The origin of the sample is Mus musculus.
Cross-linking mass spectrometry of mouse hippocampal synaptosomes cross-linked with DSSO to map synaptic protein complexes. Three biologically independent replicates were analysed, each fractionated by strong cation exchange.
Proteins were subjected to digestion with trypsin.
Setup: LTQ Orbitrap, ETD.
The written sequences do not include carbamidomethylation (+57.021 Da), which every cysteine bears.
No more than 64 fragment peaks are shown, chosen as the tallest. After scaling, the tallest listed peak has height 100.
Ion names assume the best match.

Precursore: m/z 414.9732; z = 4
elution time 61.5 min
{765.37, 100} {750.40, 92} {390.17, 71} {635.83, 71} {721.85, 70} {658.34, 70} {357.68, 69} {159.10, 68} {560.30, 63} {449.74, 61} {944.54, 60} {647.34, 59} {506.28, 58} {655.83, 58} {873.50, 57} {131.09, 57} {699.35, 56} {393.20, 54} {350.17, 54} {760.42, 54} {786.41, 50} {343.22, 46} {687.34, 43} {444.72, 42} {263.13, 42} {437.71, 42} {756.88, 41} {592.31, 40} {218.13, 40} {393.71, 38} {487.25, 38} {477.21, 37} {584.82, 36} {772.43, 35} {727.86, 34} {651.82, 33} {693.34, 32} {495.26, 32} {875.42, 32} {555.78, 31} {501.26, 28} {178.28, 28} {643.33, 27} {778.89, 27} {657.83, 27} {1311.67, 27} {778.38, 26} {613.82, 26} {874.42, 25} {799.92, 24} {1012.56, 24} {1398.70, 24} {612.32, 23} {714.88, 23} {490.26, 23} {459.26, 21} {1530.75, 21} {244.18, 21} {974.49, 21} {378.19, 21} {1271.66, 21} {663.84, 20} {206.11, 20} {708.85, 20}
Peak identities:
159.10,z1 +R
343.22,z3 +LA
490.26,z4 +M(+15.99)
357.68,z6++ +SH
393.20,z7++ +A
449.74,z8++ +L
506.28,z9++ +L
657.83,z12++ +DTS
756.88,z14++ +TP
459.26,c4
560.30,c5 +T
647.34,c6 +S
760.42,c7 +L
873.50,c8 +L
944.54,c9 +A
584.82,c11++ +SH
658.34,c12++ +M(+15.99)
714.88,c13++ +L
750.40,c14++ +A
1012.56,z9+H
ID: KTPDTSLLASHM(+15.99)LAR
Match confidence: 99%
Alternatives: nothing close
Share of listed intensity explained: 38% | Bonds covered: 12 of 14 | From protein: Prostaglandin F2 receptor negative regulator (Ptgfrn, Q9WV91) | Location: 319-333 | Measured neutral mass: 1655.864 Da | Order taken from the database: T2-P3, S10-H11